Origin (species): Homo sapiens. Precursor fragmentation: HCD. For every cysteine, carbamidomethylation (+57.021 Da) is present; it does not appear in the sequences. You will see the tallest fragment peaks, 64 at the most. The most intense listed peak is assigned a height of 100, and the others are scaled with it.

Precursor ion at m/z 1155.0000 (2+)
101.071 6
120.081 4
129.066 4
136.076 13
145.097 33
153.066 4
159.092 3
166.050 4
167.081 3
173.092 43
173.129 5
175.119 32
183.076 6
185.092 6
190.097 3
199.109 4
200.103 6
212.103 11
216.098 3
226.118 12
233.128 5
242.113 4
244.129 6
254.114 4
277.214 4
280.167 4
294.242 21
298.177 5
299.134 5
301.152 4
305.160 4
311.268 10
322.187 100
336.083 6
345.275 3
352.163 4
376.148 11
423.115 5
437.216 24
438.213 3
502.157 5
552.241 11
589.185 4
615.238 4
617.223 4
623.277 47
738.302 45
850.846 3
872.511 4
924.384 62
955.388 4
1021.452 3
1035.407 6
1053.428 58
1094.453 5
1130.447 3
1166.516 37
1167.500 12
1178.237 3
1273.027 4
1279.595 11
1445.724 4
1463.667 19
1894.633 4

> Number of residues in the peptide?
The peptide has 20 residues.

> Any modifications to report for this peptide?
Affirmative: acetylation on the N-terminus.

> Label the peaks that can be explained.
175.12,y1 +R
322.19,y2 +F
437.22,y3 +D
552.24,y4 +D
623.28,y5 +A
738.30,y6 +D
924.38,y7 +W
1053.43,y8 +E
1166.52,y9 +L
1279.60,y10 +L
1463.67,y12 +PS
185.09,b2 +(ac)-AA
242.11,b3 +G
305.16,y2-NH3
1035.41,y8-H2O
167.08,b2-H2O
101.07,int(AG-CO)
129.07,int(AG)
216.10,int(AGS)
280.17,int(PSL-H2O)
298.18,int(PSL)
120.08,immonium F
159.09,immonium W

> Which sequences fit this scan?
(ac)-AAGSSWEDPSLLEWDADDFR
P(correct): 99%
Lower-ranked matches: none close